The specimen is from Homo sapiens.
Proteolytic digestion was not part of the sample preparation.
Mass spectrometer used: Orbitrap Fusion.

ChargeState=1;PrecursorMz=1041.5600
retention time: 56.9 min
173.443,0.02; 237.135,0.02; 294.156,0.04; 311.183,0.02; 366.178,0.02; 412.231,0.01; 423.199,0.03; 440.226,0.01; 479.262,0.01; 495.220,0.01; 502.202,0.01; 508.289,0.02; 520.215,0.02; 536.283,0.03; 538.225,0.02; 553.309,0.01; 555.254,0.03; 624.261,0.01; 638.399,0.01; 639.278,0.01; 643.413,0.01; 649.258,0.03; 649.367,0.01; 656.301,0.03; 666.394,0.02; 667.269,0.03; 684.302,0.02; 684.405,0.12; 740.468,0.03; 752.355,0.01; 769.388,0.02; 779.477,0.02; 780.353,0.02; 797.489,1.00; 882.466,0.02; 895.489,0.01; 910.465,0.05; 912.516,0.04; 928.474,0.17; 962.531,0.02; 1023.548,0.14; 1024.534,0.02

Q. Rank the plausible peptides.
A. EDGPREILI (99%)

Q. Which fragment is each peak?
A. 643.413 (y5), 740.468 (y6), 797.489 (y7), 912.516 (y8), 555.254 (b5), 684.302 (b6), 910.465 (b8), 779.477 (y7-H2O), 895.489 (y8-NH3), 538.225 (b5-NH3), 667.269 (b6-NH3), 780.353 (b7-NH3), 656.301 (a6), 882.466 (a8), 1023.548 (precursor-H2O), 1024.534 (precursor-NH3), 311.183 (internal GPR), 440.226 (internal GPRE)